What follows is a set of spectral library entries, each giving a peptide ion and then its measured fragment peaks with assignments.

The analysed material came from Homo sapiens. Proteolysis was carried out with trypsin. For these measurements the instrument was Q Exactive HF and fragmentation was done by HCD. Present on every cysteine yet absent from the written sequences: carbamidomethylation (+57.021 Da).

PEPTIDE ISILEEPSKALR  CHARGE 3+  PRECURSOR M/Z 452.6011
  (144.047 1000)
  (302.936 747)
  (173.128 746) "a2"
  (671.414 646) "y6"
  (98.985 570)
  (210.950 557)
  (118.998 482)
  (103.022 457)
  (302.978 444)
  (161.009 414)
  (521.801 405) "y9 2+"
  (201.124 399) "b2"
  (243.133 359)
  (298.059 349)
  (129.103 343)
  (929.505 331) "y8"
  (300.055 308)
  (1042.578 299) "y9"
  (134.993 298)
  (800.467 256) "y7"
  (115.392 247)
  (163.005 244)
  (726.879 233)
  (930.496 229)
  (578.322 226)
  (1350.214 220)
  (175.118 219) "y1"
  (1116.123 216)
Certainty: firm, 99%

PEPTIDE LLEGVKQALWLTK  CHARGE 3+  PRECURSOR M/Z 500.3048
  (199.180 1000) "a2"
  (129.102 820) "y1-H2O"
  (302.946 523)
  (248.161 393) "y2"
  (627.864 382) "y11-H2O 2+"
  (693.414 342) "y12 2+"
  (636.867 259) "y11 2+"
  (628.358 232) "y11-NH3 2+"
  (159.092 219) "immonium W"
  (169.133 214)
  (147.112 210) "y1"
  (227.174 203) "b2"
  (547.320 188) "y4"
  (859.499 178) "y7"
  (731.446 173) "y6"
  (361.243 171) "y3"
  (572.351 155) "y10 2+"
  (197.129 154) "int. LT-H2O"
  (185.164 151)
  (130.086 142) "y1-NH3"
  (120.081 137)
  (987.596 133) "y8"
  (642.361 130)
  (110.072 126)
  (494.300 121) "y8 2+"
  (215.138 117) "int. LT"
  (187.144 106) "int. LT-CO"
  (187.071 103) "int. EG"
  (175.118 102)
  (136.076 96)
  (230.149 87) "y2-H2O"
  (164.678 84)
  (773.070 81)
  (130.066 81)
  (572.841 81)
  (1163.094 74)
  (181.078 73)
  (110.544 61)
Certainty: firm, 99%